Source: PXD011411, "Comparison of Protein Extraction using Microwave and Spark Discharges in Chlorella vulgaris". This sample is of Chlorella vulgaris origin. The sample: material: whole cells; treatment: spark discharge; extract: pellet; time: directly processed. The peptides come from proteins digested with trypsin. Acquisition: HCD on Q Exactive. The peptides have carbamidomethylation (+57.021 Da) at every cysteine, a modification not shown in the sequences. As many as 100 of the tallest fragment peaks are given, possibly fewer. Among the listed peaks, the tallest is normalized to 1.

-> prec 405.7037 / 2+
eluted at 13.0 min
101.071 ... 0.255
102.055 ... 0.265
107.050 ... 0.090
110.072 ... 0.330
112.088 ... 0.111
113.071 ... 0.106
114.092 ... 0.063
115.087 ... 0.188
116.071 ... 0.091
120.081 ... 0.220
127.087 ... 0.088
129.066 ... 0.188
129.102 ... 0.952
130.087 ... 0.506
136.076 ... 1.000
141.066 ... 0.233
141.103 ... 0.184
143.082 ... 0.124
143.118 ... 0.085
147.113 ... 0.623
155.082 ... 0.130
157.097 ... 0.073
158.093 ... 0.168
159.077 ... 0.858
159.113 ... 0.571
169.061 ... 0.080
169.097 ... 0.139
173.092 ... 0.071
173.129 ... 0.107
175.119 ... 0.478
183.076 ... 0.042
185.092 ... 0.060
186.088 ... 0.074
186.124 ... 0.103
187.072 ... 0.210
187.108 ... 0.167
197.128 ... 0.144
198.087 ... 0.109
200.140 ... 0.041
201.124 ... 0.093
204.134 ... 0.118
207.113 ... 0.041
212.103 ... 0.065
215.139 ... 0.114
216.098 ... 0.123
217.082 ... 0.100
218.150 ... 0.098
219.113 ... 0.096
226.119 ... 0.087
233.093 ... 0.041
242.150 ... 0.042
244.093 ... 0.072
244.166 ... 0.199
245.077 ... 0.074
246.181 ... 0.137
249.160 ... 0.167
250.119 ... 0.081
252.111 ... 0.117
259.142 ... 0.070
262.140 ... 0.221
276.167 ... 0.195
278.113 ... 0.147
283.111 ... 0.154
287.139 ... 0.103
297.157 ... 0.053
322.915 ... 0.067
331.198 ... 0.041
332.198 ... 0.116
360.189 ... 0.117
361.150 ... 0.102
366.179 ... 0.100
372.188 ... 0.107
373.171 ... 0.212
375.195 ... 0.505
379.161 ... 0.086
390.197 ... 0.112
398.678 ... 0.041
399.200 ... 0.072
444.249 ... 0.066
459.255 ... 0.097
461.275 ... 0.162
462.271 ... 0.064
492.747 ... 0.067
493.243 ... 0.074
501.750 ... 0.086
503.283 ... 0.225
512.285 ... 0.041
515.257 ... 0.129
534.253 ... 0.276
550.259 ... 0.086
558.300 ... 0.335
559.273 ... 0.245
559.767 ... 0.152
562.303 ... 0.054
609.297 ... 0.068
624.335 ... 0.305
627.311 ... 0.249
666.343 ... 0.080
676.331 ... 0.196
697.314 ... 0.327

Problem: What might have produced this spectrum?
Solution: DAYNTVK [85%]

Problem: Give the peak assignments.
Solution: 129.102 y_1-H2O; 130.087 y_1-NH3; 136.076 immonium Y; 147.113 y_1; 159.077 a_2; 169.061 b_2-H2O; 187.072 b_2; 246.181 y_2; 361.150 internal YNT-H2O; 379.161 internal YNT; 444.249 y_4-NH3; 461.275 y_4; 624.335 y_5